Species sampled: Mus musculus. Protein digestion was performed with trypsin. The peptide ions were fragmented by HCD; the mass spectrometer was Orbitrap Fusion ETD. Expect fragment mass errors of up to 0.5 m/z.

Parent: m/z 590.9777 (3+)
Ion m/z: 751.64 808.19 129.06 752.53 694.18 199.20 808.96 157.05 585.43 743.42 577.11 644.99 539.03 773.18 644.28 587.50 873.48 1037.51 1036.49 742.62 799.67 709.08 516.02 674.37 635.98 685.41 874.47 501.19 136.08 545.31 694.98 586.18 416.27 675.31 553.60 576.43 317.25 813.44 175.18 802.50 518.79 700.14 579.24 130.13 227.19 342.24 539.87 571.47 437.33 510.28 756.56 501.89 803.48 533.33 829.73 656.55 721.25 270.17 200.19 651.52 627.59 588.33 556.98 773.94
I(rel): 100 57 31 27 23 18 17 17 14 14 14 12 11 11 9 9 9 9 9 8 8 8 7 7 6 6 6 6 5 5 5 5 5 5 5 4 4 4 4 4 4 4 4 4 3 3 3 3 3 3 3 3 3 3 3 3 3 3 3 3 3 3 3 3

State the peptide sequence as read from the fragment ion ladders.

Converting the precursor at m/z 590.9777 (3+) to neutral mass gives 1769.911 Da.

y-ion series, C-terminus onward, starting at 19.018 (water plus a proton):
y1 175.18: +156.16 = R
y3 317.25: +142.07 = perhaps A + A
y4 416.27: +99.02 = V
y5 545.31: +129.04 = E
y6 674.37: +129.06 = E
y7 802.50: +128.13 = K/Q
y8 873.48: +70.98 = A
y9 1036.49: +163.01 = Y
From the last y ion up to MH+: 734.43 = a gap, not read here

b-ion series, N-terminus onward, starting at 1.007 (a proton):
b? 157.05: +156.04 = a gap that fits R, or G + V (order open)
b? 270.17: +113.12 = L/I

b 270.17 plus y 1036.49 differs from the neutral mass plus two protons by 465.27 = a gap, not read here

That gives (156.04 Da)L(465.27 Da)YA(K/Q)EEV(142.07 Da)R; these steps do not settle the rest. L stands for leucine or isoleucine, which have the same mass.

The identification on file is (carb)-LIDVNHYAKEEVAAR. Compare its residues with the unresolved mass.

(carb)-L accounts for the 156.04 gap (calc. 156.090).
DVNH accounts for the 465.27 gap (calc. 465.197).
AA accounts for the 142.07 gap (calc. 142.074).
Whole peptide: calculated 1769.906 Da, measured 1769.911.

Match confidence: fairly high, 90%
Peak annotations: 175.18 = y1+, 317.25 = y3+, 416.27 = y4+, 545.31 = y5+, 674.37 = y6+, 802.50 = y7+, 873.48 = y8+, 437.33 = y8++, 1036.49 = y9+, 518.79 = y9++, 587.50 = y10++, 644.28 = y11++, 694.18 = y12++, 751.64 = y13++, 808.19 = y14++, 539.03 = y14+++, 157.05 = b1+, 270.17 = b2+, 742.62 = y13-H2O++, 129.06 = a1+, 136.08 = imm. Y, 874.47 = y8+ 13C